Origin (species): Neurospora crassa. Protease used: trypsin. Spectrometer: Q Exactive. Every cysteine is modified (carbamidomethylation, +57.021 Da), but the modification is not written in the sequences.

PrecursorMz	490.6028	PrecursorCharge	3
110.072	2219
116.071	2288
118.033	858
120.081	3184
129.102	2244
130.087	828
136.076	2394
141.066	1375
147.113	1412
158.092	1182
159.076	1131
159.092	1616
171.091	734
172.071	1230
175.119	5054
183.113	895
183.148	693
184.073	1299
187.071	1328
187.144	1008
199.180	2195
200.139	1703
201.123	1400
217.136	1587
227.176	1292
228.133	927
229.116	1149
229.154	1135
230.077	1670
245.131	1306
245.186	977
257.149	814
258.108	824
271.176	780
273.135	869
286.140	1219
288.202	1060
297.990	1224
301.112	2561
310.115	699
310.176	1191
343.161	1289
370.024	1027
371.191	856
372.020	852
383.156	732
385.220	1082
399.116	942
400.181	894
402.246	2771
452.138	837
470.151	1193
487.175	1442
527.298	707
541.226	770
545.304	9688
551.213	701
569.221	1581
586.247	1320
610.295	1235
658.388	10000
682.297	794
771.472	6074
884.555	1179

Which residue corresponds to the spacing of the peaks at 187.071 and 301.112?
Gap of 114.041 observed, consistent with residue mass 114.043 for asparagine (N).

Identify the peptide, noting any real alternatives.
ADNGEVILLE(+14.02)NLR
Conf.: 90%

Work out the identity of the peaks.
- 158.09: y1-NH3
- 159.08: a2
- 172.07: int(NG)
- 175.12: y1
- 187.07: b2
- 199.18: int(IL-CO)
- 200.14: int(NL-CO)
- 201.12: int(EV-CO)
- 227.18: int(IL)
- 228.13: int(NL)
- 229.12: int(EV)
- 229.15: int(LE(+14.02)-CO)
- 230.08: int(DN)
- 257.15: int(LE(+14.02))
- 258.11: int(E(+14.02)N)
- 271.18: y2-NH3
- 286.14: int(GEV)
- 288.20: y2
- 301.11: b3
- 371.19: int(LE(+14.02)N)
- 385.22: y3-NH3
- 400.18: int(NGEV)
- 402.25: y3
- 470.15: b5-NH3
- 487.18: b5
- 527.30: y4-H2O
- 545.30: y4
- 569.22: b6-NH3
- 586.25: b6
- 658.39: y5
- 682.30: b7-NH3
- 771.47: y6
- 884.56: y7